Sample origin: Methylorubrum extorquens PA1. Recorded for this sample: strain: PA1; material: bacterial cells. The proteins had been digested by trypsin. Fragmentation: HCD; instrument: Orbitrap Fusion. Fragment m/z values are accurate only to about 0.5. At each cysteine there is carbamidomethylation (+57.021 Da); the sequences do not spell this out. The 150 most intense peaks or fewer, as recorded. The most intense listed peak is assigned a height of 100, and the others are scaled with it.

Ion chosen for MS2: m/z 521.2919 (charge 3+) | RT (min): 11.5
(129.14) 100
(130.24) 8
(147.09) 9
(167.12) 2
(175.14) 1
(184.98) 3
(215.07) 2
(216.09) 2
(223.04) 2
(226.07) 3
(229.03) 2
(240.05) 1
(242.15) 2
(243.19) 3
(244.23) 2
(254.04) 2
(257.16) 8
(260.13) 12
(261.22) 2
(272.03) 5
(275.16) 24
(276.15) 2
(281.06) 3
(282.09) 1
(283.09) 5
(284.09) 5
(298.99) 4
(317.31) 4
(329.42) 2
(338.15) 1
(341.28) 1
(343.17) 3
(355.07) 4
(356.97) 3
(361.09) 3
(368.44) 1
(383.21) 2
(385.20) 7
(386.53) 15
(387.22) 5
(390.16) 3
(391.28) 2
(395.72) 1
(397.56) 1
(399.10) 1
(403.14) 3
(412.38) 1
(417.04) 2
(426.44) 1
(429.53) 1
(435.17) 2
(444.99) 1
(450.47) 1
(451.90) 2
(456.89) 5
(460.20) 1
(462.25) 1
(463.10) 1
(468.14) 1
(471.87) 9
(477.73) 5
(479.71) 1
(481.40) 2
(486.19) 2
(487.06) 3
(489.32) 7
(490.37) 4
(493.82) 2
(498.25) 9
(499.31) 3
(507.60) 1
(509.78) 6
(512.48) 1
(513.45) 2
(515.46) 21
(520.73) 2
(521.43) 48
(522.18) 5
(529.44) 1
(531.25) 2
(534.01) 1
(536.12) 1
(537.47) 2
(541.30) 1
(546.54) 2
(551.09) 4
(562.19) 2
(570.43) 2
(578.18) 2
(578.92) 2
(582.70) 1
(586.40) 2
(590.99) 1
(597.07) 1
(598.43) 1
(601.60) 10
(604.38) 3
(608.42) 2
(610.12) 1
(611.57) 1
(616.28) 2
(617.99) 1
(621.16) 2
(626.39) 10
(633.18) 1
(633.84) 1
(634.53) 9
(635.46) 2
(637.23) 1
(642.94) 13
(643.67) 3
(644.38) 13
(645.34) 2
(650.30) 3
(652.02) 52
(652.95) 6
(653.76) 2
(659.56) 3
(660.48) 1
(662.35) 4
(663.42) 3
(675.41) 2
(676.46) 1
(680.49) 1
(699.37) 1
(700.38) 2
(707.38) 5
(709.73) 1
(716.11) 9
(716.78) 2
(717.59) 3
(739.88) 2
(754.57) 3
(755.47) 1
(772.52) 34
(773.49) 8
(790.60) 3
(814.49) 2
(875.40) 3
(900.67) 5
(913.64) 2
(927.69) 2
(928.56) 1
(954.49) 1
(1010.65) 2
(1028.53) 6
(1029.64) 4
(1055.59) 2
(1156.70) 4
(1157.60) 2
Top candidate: MKTTSLKPADVDKK - 99%
Molecular formula: C67H120N18O22S
Precursor mass error: -0.4 ppm
Share of listed intensity explained: 51%
Backbone bonds with an ion: 11 of 13
From protein: Large ribosomal subunit protein uL13 (rplM, A9W605)
Stretches of unproven order: T4-L6
Ion assignments: 147.09: y1, 275.16: y2, 390.16: y3, 489.32: y4, 604.38: y5, 675.41: y6, 772.52: y7, 601.60: y11²⁺, 652.02: y12²⁺, 716.11: y13²⁺, 260.13: b2, 361.09: b3, 662.35: b6, 129.14: y1-H2O, 257.16: y2-H2O, 498.25: y9-H2O²⁺, 642.94: y12-H2O²⁺, 343.17: b3-H2O, 531.25: b5-H2O, 1055.59: b10-H2O, 386.53: y7²⁺ or b7-H2O²⁺, 644.38: b6-H2O or b12²⁺, 515.46: prec-H2O³⁺, 663.42: b6 isotope, 676.46: y6 isotope, 773.49: y7 isotope